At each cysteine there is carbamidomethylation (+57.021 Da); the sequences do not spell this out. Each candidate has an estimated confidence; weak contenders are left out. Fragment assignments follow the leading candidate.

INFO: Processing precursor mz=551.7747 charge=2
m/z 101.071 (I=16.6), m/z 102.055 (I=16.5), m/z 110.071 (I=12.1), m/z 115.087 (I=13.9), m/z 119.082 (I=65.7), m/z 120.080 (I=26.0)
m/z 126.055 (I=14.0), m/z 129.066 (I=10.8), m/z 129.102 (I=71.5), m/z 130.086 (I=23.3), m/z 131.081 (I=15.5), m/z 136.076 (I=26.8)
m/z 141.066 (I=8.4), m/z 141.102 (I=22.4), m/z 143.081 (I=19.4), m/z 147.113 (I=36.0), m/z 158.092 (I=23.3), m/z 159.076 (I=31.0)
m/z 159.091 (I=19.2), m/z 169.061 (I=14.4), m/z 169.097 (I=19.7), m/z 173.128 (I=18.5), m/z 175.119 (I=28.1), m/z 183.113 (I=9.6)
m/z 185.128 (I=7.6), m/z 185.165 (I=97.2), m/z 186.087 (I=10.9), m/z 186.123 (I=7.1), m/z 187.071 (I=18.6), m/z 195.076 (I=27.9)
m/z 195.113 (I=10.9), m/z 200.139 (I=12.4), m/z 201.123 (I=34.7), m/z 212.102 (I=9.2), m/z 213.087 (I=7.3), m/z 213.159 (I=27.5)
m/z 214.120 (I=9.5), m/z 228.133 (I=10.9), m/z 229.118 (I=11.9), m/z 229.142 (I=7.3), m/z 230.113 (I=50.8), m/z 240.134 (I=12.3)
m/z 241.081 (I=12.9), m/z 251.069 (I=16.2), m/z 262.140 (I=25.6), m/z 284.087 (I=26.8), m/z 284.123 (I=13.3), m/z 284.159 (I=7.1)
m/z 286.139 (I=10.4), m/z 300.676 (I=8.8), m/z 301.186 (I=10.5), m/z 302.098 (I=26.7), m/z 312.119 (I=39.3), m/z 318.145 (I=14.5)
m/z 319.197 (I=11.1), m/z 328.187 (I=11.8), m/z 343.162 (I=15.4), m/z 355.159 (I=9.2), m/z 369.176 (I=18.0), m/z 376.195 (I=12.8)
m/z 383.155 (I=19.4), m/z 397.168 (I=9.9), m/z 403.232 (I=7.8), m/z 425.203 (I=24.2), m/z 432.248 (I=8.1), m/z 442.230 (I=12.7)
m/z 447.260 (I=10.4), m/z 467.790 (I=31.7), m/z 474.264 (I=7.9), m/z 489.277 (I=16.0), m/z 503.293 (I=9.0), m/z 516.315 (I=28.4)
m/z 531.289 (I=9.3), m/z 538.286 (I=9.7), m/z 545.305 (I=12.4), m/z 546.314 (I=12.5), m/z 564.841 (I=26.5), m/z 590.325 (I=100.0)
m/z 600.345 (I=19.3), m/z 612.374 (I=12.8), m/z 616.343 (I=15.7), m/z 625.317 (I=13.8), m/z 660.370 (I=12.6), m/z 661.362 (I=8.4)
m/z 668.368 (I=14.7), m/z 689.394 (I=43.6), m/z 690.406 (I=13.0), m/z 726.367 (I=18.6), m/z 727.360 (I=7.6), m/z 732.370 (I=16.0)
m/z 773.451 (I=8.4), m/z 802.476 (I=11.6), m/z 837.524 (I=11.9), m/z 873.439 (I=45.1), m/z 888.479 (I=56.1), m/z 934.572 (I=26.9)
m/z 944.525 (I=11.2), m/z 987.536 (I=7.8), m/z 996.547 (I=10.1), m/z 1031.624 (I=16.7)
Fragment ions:
* 147.113 = y1
* 262.140 = y2
* 425.203 = y3
* 538.286 = y4
* 625.317 = y5
* 726.367 = y6
* 873.439 = y7
* 230.113 = b2
* 129.102 = y1-H2O
* 130.086 = y1-NH3
* 212.102 = b2-H2O
* 213.087 = b2-NH3
* 101.071 = immonium Q
* 120.080 = immonium F
* 136.076 = immonium Y
Candidate: TQFTSLYDK (prob. 0.99)
Elemental formula: C50H75N11O17
Matched intensity: 20%
Cleavages seen: 7 of 8
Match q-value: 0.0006
Residues the ladder does not order: T1-Q2

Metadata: Organism: Chlorella vulgaris. The digestion used trypsin. Spectra from Q Exactive, fragmentation method HCD.